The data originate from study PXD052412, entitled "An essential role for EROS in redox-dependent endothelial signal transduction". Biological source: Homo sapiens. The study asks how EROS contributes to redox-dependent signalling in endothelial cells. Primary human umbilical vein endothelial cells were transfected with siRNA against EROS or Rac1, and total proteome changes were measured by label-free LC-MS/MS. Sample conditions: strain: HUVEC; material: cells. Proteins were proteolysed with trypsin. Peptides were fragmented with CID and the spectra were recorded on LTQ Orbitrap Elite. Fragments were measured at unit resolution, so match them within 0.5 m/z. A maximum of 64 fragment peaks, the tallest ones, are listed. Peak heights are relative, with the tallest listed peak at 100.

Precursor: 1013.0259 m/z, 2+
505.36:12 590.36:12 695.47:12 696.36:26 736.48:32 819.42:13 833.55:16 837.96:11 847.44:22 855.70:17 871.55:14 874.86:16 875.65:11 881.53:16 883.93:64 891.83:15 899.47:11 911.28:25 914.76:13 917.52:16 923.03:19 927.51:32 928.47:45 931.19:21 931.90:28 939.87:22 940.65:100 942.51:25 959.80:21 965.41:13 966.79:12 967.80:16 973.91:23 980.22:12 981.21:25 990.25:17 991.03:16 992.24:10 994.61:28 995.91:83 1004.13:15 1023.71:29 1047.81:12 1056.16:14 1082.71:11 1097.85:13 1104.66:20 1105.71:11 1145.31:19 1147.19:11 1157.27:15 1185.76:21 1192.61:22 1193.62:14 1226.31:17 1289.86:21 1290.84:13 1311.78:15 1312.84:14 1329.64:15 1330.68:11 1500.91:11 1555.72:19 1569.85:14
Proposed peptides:
1. GFQHLLHTLNQPNHQLQ (prob. 99%)
Chemical formula: C90H137N29O25; Theoretical neutral mass: 2024.0340 Da; Error: +1.6 ppm; Backbone bonds with an ion: 7 of 16; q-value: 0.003; Protein: Alpha-1-antiproteinase (SERPINA1, P34955); Location: 117-133; Species: Bos taurus; Cleavage: one end was not made by the enzyme
Fragment ions: 736.48 = y6, 1192.61 = y10, 1329.64 = y11, 1555.72 = y13, 911.28 = y15^2, 696.36 = b6, 833.55 = b7, 1289.86 = b11, 1500.91 = b13, 883.93 = b15^2, 917.52 = b8-NH3, 847.44 = y7-NH3 or y14^2, 1004.13 = parent-H2O^2, 1193.62 = y10+i, 1290.84 = b11+i, 1330.68 = y11+i